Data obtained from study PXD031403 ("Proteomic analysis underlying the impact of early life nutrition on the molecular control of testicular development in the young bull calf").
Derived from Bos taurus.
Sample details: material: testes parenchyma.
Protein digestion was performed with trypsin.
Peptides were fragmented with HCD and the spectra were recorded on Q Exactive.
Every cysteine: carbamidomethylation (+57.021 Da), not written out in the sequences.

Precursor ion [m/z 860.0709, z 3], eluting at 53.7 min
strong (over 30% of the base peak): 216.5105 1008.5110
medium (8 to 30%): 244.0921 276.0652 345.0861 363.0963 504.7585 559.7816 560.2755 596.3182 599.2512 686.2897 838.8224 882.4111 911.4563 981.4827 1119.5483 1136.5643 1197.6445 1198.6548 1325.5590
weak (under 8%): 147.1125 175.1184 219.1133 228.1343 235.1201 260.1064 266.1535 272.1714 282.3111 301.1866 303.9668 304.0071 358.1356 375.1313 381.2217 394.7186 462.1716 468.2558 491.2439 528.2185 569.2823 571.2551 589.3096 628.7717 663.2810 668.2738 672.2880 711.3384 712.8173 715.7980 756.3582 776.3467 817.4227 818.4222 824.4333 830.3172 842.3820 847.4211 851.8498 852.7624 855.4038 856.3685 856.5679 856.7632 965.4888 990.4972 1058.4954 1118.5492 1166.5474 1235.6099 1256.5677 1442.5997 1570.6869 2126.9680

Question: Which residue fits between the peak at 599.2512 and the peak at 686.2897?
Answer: Peak-to-peak difference 87.0385; matches serine (S), residue mass 87.0320.

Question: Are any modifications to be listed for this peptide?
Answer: The answer is no.

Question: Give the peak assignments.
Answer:
m/z 147.11: y1
m/z 381.22: y3
m/z 468.26: y4
m/z 596.32: y5
m/z 711.34: y6
m/z 824.43: y7
m/z 911.46: y8
m/z 1008.51: y9
m/z 504.76: y9^2
m/z 1136.56: y10
m/z 244.09: b2
m/z 528.22: b4
m/z 599.25: b5
m/z 686.29: b6
m/z 882.41: b8
m/z 981.48: b9
m/z 491.24: b9^2
m/z 571.26: b10^2
m/z 628.77: b11^2
m/z 672.29: b12^2
m/z 1570.69: b14
m/z 1118.55: y10-18
m/z 1119.55: y10-17
m/z 559.78: y10-18^2
m/z 560.28: y10-17^2
m/z 668.27: b6-18
m/z 1325.56: b12-18
m/z 663.28: b12-18^2
m/z 712.82: b13-18^2
m/z 219.11: int FA
m/z 228.13: int VQ
m/z 235.12: int PH
m/z 260.11: int VC
m/z 276.07: int CD
m/z 345.09: int CDS-18
m/z 363.10: int CDS
m/z 375.13: int VCD

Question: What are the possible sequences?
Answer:
1. NEHFASPVVCDSVQPSLDQSPHK (99%)

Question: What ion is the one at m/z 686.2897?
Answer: mz=686.2897; ion=b6; description=the first 6 residues (NEHFAS), charge 1+

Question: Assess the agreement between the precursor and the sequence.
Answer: That is an error of -0.4 ppm, since the calculated m/z is 860.0712.

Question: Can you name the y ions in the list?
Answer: y1, y3, y4, y5, y6, y7, y8, y9 and y10.